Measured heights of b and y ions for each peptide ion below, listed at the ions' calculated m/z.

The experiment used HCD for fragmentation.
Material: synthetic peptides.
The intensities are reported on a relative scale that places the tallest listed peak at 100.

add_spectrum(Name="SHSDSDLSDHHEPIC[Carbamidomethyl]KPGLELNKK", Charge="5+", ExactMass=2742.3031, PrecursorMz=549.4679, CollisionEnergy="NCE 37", peaks=[(147.113, 14, "y1+"), (214.082, 1, "b4++"), (225.098, 100, "b2+"), (251.671, 1, "y4++"), (257.598, 1, "b5++"), (275.208, 8, "y2+"), (312.130, 13, "b3+"), (315.112, 1, "b6++"), (372.734, 1, "y6++"), (389.251, 11, "y3+"), (415.170, 1, "b8++"), (427.157, 18, "b4+"), (449.771, 22, "y8++"), (449.845, 1, "b12+++"), (466.271, 2, "y12+++"), (482.196, 3, "b13+++"), (502.335, 11, "y4+"), (513.819, 4, "y9++"), (514.189, 13, "b5+"), (541.213, 1, "b10++"), (554.971, 1, "y14+++"), (593.834, 9, "y10++"), (600.658, 4, "y15+++"), (609.742, 6, "b11++"), (629.216, 69, "b6+"), (631.377, 8, "y5+"), (639.000, 1, "y16+++"), (650.376, 2, "y11++"), (668.011, 6, "y17+++"), (674.263, 6, "b12++"), (698.903, 11, "y12++"), (722.790, 2, "b13++"), (742.300, 5, "b7+"), (744.461, 4, "y6+"), (763.424, 1, "y13++"), (801.483, 11, "y7+"), (829.332, 1, "b8+"), (831.953, 4, "y14++"), (898.536, 62, "y8+"), (944.359, 4, "b9+"), (1026.631, 4, "y9+"), (1081.418, 4, "b10+"), (1186.661, 4, "y10+"), (1396.798, 2, "y12+")])

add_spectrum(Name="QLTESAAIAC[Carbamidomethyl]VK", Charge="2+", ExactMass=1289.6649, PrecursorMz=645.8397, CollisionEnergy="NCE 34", peaks=[(147.113, 27, "y1+"), (242.150, 37, "b2+"), (246.181, 29, "y2+"), (343.198, 16, "b3+"), (406.212, 60, "y3+"), (472.240, 5, "b4+"), (477.249, 100, "y4+"), (590.333, 47, "y5+"), (661.370, 60, "y6+"), (701.346, 3, "b7+"), (732.407, 43, "y7+"), (819.439, 76, "y8+"), (948.482, 35, "y9+"), (1049.530, 71, "y10+"), (1162.614, 5, "y11+")])

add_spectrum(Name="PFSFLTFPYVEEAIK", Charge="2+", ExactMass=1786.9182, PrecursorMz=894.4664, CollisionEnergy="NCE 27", peaks=[(147.113, 19, "y1+"), (245.128, 36, "b2+"), (332.160, 36, "b3+"), (479.229, 34, "b4+"), (592.313, 28, "b5+"), (693.361, 17, "b6+"), (840.429, 21, "b7+"), (948.504, 100, "y8+"), (1095.572, 52, "y9+"), (1196.620, 88, "y10+"), (1309.704, 37, "y11+"), (1456.772, 17, "y12+"), (1543.804, 28, "y13+")])

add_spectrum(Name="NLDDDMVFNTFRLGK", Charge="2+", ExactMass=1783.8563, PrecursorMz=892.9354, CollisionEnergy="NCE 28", peaks=[(147.113, 4, "y1+"), (204.134, 13, "y2+"), (228.134, 42, "b2+"), (317.218, 14, "y3+"), (343.161, 10, "b3+"), (458.188, 10, "b4+"), (473.319, 13, "y4+"), (541.311, 2, "y9++"), (573.215, 22, "b5+"), (606.832, 7, "y10++"), (620.388, 15, "y5+"), (664.345, 10, "y11++"), (704.256, 19, "b6+"), (721.436, 19, "y6+"), (721.858, 22, "y12++"), (734.830, 2, "b12++"), (779.372, 33, "y13++"), (803.324, 19, "b7+"), (835.478, 43, "y7+"), (835.914, 16, "y14++"), (950.392, 4, "b8+"), (982.547, 100, "y8+"), (1081.615, 40, "y9+"), (1165.483, 2, "b10+"), (1212.656, 25, "y10+"), (1327.683, 15, "y11+"), (1442.710, 16, "y12+"), (1468.653, 7, "b12+"), (1557.737, 38, "y13+"), (1581.737, 7, "b13+"), (1638.758, 5, "b14+")])

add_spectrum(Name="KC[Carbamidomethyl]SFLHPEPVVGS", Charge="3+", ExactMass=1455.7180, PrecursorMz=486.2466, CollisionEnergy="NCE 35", peaks=[(106.050, 95, "y1+"), (163.071, 71, "y2+"), (262.140, 5, "y3+"), (289.133, 6, "b2+"), (376.165, 1, "b3+"), (387.192, 20, "b6++"), (435.718, 4, "b7++"), (500.239, 100, "b8++"), (523.233, 2, "b4+"), (548.766, 66, "b9++"), (584.803, 29, "y11++"), (598.300, 74, "b10++"), (636.317, 14, "b5+"), (647.834, 6, "b11++"), (676.345, 2, "b12++"), (773.376, 60, "b6+"), (870.429, 2, "b7+"), (999.472, 20, "b8+"), (1168.600, 1, "y11+"), (1195.593, 5, "b10+")])

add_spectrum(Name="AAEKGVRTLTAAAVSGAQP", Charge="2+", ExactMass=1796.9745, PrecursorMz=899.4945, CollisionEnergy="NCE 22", peaks=[(143.081, 1, "b2+"), (244.129, 3, "y2+"), (272.124, 1, "b3+"), (315.166, 1, "y3+"), (372.188, 1, "y4+"), (400.219, 1, "b4+"), (457.241, 1, "b5+"), (459.220, 4, "y5+"), (556.309, 1, "b6+"), (558.288, 1, "y6+"), (620.854, 2, "b13++"), (629.325, 1, "y7+"), (670.388, 5, "b14++"), (700.362, 1, "y8+"), (712.410, 1, "b7+"), (713.904, 3, "b15++"), (742.415, 3, "b16++"), (763.936, 3, "y16++"), (777.934, 12, "b17++"), (813.458, 1, "b8+"), (828.457, 3, "y17++"), (841.963, 100, "b18++"), (872.447, 1, "y10+"), (926.542, 1, "b9+"), (1027.589, 1, "b10+"), (1098.627, 2, "b11+"), (1169.664, 2, "b12+"), (1240.701, 2, "b13+"), (1242.680, 1, "y13+"), (1339.769, 5, "b14+"), (1398.770, 1, "y15+"), (1426.801, 1, "b15+"), (1483.823, 1, "b16+"), (1554.860, 3, "b17+")])